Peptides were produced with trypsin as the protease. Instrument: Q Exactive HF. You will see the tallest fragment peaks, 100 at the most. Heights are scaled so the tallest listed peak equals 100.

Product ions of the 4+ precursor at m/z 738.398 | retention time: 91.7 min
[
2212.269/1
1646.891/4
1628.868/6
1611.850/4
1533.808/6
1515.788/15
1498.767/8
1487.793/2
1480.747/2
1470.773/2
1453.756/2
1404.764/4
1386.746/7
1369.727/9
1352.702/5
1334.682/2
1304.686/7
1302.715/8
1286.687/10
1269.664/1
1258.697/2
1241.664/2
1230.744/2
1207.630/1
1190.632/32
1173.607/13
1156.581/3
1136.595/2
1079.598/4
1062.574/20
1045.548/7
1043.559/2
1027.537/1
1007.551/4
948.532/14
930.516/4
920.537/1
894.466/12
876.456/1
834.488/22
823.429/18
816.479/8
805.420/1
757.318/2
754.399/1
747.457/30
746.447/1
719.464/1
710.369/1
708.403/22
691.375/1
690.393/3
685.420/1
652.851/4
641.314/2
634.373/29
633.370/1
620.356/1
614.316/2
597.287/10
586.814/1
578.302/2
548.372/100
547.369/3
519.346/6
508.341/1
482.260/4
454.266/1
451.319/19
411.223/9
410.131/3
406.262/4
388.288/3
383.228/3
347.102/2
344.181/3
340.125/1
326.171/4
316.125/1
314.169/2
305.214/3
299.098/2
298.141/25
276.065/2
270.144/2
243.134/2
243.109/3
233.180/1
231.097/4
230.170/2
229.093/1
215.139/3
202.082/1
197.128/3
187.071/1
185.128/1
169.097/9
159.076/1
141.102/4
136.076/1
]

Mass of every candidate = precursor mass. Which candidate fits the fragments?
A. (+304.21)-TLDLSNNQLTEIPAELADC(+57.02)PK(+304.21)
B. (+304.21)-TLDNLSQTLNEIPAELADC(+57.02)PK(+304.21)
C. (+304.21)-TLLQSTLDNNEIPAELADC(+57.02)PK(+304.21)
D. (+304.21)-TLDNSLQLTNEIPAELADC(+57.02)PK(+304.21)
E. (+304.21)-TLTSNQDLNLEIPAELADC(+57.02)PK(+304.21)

A. The number of matched b and y ions is 21 for A, 18 for B, 15 for C, 17 for D and 15 for E.

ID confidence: confident, 99%
Labelled peaks: 548.372 (y2), 1190.632 (b8), 747.457 (b4), 634.373 (b3), 298.141 (int PAE), 708.403 (y3), 834.488 (b5), 1062.574 (b7), 451.319 (y1), 823.429 (y4), 1515.788 (b11-H2O), 948.532 (b6), 1173.607 (b8-NH3), 894.466 (y5), 597.287 (int PAELAD), 1286.687 (b9-NH3), 169.097 (int PA), 411.223 (int EIPA), 816.479 (b5-H2O), 1304.686 (y9), 1045.548 (b7-NH3), 1386.746 (b10-H2O), 519.346 (b2), 1628.868 (b12-H2O), 1533.808 (b11), 1007.551 (y6), 930.516 (b6-H2O), 482.260 (int PAELA), 652.851 (y9^2), 1404.764 (b10), 406.262 (b1), 231.097 (int TE), 141.102 (int PA-CO), 326.171 (int LTE-H2O), 1646.891 (b12), 197.128 (int LT-H2O), 690.393 (y3-H2O), 305.214 (whole tag), 243.109 (int NQ), 344.181 (int LTE), 215.139 (int LT), 276.065 (int DC(+57.02)), 347.102 (int ADC(+57.02)), 243.134 (int EI), 1136.595 (y7), 314.169 (int AEL), 229.093 (int NN), 719.464 (a4), 316.125 (int SNN), 185.128 (int LA), 187.071 (int AD), 202.082 (int SN), 805.420 (y4-H2O), 691.375 (y3-NH3), 876.456 (y5-H2O), 920.537 (a6), 1207.630 (y8), 159.076 (int AD-CO)